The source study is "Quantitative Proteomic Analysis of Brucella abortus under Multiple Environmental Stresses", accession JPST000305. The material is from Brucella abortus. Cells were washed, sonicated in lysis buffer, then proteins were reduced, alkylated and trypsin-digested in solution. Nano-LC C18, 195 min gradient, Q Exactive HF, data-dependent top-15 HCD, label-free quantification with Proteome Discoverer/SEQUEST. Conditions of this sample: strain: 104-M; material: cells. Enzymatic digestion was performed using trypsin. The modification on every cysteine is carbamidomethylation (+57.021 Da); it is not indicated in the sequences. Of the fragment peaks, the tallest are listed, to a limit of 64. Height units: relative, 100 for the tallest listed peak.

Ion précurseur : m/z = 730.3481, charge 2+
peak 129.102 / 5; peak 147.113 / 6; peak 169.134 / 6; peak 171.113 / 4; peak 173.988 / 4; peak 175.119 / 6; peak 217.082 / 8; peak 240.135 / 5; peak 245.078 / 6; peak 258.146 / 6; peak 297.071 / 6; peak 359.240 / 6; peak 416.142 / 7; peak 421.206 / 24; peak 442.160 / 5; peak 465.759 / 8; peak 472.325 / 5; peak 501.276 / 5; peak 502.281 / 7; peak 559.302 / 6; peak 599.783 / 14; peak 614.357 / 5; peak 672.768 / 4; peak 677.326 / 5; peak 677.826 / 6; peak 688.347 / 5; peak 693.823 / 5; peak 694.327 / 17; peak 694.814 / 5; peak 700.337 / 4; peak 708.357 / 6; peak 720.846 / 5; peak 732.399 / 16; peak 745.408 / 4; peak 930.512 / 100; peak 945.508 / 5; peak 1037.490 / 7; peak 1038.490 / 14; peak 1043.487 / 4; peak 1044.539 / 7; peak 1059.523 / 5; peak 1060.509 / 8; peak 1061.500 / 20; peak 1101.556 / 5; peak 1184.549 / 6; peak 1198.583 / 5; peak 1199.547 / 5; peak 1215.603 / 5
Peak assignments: 175.119 y1 | 359.240 y3 | 472.325 y4 | 732.399 y6 | 930.512 y8 | 465.759 y8++ | 1044.539 y9 | 1101.556 y10 | 1215.603 y11 | 245.078 b2 | 416.142 b4 | 1198.583 y11-NH3 | 217.082 a2
Putative peptide: DENGNPTMEIAIR, probability 0.99
Modified residues: none
Calculated mass: 1458.6773 Da
Precursor error: +3.0 ppm
Bonds covered: 8 of 12
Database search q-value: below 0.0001
Precursor neutral mass: 1458.682 Da